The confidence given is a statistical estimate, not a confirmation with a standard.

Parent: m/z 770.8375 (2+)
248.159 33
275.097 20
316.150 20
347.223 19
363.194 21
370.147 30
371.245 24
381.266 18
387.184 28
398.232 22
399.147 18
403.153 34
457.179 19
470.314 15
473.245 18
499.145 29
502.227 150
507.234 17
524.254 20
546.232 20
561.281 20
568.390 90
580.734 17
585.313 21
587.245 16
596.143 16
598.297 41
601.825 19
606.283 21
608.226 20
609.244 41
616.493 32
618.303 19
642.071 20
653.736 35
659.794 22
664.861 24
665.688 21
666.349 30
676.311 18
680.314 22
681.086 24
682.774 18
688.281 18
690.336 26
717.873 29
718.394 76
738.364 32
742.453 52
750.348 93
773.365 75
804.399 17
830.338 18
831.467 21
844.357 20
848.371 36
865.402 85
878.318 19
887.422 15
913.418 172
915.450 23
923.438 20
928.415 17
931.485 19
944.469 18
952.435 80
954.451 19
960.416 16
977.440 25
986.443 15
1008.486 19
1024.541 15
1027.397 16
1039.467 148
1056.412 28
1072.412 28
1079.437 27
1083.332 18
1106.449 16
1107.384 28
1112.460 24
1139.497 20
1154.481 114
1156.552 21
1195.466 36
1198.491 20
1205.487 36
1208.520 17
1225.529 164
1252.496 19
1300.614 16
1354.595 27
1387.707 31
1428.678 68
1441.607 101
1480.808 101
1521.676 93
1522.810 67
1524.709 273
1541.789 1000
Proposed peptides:
* VSEADSSNADW(+31.99)VTK (prob. 85%)
Molecular formula: C63H97N17O28
Precursor error: -5.5 ppm
Share of listed intensity explained: 18%
Taxon: Homo sapiens
Measured neutral mass: 1539.660 Da
Assignments: 1225.529 -> y11; 1039.467 -> y9; 1154.481 -> y10; 1441.607 -> y13; 865.402 -> y7; 952.435 -> y8; 848.371 -> y7-NH3; 248.159 -> y2; 387.184 -> b4; 680.314 -> y5; 316.150 -> b3; 347.223 -> y3; 1208.520 -> y11-NH3

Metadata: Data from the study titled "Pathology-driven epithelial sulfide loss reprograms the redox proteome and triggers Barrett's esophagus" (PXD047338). Sample from Homo sapiens. The sample: material: esophageal biopsy. Digestion was done with trypsin. Acquired on timsTOF Pro 2.